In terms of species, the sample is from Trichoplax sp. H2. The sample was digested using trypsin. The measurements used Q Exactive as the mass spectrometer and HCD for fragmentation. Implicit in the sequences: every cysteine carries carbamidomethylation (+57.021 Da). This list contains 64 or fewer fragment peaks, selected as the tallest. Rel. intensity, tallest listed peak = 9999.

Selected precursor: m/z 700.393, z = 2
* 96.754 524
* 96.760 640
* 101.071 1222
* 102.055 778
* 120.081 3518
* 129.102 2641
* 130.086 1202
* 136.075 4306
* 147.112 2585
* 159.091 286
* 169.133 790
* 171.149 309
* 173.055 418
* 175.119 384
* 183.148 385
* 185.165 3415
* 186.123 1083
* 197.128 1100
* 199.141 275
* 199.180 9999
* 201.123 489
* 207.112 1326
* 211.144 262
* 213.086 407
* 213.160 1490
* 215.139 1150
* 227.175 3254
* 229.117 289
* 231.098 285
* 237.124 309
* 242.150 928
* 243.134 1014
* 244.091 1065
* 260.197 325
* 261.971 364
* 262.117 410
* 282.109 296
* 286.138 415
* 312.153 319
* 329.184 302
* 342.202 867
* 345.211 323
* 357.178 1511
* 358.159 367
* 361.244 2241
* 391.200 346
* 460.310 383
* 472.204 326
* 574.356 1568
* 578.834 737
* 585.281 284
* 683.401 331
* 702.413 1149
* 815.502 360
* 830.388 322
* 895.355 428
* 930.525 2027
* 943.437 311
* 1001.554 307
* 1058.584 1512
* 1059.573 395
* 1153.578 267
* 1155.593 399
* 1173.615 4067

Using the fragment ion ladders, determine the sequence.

The neutral mass of the precursor (m/z 700.393, 2+) is 1398.771 Da.

In the y series, reading runs from the C-terminus and begins at water plus a proton (19.018):
y1 147.112: +128.094 = K
y2 260.197: +113.085 = L/I
y3 361.244: +101.047 = T
y4 460.310: +99.066 = V
y5 574.356: +114.046 = N
y6 702.413: +128.057 = Q
y7 815.502: +113.089 = L/I
y8 930.525: +115.023 = D
y9 1001.554: +71.029 = A
y10 1058.584: +57.030 = G
y11 1173.615: +115.031 = D
Final y -> MH+: 226.16 = possibly L/I + L/I

b series, N-terminal end first, starting from the mass of a proton (1.007):
b2 227.175: +226.168 = possibly L/I + L/I
b3 342.202: +115.027 = D
b? 585.281: +243.079 = a gap consistent with D + Q, or E + N

Reading, N- to C-terminus: <226.168>DGADLQNVTLK (unresolved stretches are given as masses). L is written for L/I.

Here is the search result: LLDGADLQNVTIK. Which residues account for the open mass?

LL accounts for the 226.168 gap (calc. 226.168).
The whole peptide comes to 1398.772 Da, against 1398.771 measured.

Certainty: 99%
Annotation:
a2	199.180
y11	1173.615
b2	227.175
y1-H2O	129.102
y1	147.112
y3	361.244
y8	930.525
y5	574.356
y10	1058.584
DLQ internal	357.178
immonium Q	101.071
y1-NH3	130.086
TI internal	215.139
y6	702.413
TI-H2O internal	197.128
DGA internal	244.091
LQ internal	242.150
b3	342.202
VT internal	201.123
DG internal	173.055
LDG internal	286.138
y11-H2O	1155.593
y4	460.310
y7	815.502
y2	260.197
y9	1001.554
LD internal	229.117
b6	585.281